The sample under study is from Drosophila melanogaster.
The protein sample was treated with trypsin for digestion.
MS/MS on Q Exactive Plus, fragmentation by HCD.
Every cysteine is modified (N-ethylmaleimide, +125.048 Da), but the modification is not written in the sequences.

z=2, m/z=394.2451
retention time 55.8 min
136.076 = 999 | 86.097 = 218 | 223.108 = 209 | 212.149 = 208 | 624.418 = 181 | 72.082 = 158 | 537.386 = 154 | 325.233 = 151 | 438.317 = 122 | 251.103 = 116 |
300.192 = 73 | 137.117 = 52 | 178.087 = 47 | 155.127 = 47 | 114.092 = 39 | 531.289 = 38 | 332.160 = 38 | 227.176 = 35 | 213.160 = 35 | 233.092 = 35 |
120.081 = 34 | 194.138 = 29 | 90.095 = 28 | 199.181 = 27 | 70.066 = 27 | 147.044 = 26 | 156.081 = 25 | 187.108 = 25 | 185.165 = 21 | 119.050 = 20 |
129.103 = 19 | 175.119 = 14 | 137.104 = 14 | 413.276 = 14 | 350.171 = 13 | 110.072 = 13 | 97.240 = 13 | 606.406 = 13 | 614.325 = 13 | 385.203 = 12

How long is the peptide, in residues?
The peptide has 7 residues.

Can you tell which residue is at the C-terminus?
Lysine [K].

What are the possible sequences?
VSYLLGK(+8)
Estimated confidence: 0.99

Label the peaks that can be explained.
136.076 = imm. Y, 86.097 = imm. L/I, 223.108 = int SY-CO, 212.149 = y2, 72.082 = imm. V, 325.233 = y3, 438.317 = y4, 251.103 = int SY, 137.117 = y1-H2O, 155.127 = y1, 332.160 = b3-H2O, 227.176 = int LL, 233.092 = int SY-H2O, 194.138 = y2-H2O, 199.181 = int LL-CO, 187.108 = b2, 350.171 = b3

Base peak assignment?
m/z 136.076 is due to imm. Y, that is, the immonium ion of tyrosine.

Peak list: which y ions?
y1, y2, y3 and y4.

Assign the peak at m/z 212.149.
That peak, m/z 212.149, is y2: the last 2 residues (GK), charge 1+.